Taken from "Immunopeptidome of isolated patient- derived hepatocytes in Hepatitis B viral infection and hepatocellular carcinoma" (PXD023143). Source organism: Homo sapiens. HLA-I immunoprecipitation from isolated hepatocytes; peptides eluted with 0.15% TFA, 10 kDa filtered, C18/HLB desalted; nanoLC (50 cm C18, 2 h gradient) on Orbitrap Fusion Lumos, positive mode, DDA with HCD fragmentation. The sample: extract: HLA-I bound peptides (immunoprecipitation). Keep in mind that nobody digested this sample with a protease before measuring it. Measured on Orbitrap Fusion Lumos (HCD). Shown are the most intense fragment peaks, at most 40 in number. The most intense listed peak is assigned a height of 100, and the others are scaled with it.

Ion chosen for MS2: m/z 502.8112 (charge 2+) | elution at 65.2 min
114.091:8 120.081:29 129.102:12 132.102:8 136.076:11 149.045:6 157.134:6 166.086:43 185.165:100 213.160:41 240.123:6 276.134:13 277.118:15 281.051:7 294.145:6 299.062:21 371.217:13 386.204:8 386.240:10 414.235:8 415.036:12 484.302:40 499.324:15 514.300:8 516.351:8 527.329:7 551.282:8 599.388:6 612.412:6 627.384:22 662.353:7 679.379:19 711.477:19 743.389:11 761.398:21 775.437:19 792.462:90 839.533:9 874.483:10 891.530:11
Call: LVLKTGVQF
P(correct): 50%
Alternative assignments: LVIKTGVQF (50%)
The sequence fits with Ile and with Leu.
Labelled peaks (best match):
166.086,y1 +F
294.145,y2 +Q
551.282,y5 +TGV
679.379,y6 +K
792.462,y7 +L
891.530,y8 +V
213.160,b2 +LV
612.412,b6
711.477,b7 +V
839.533,b8 +Q
276.134,y2-H2O
277.118,y2-NH3
662.353,y6-NH3
775.437,y7-NH3
185.165,a2
386.204,internal TGVQ
386.240,internal KTGV
120.081,imm(F)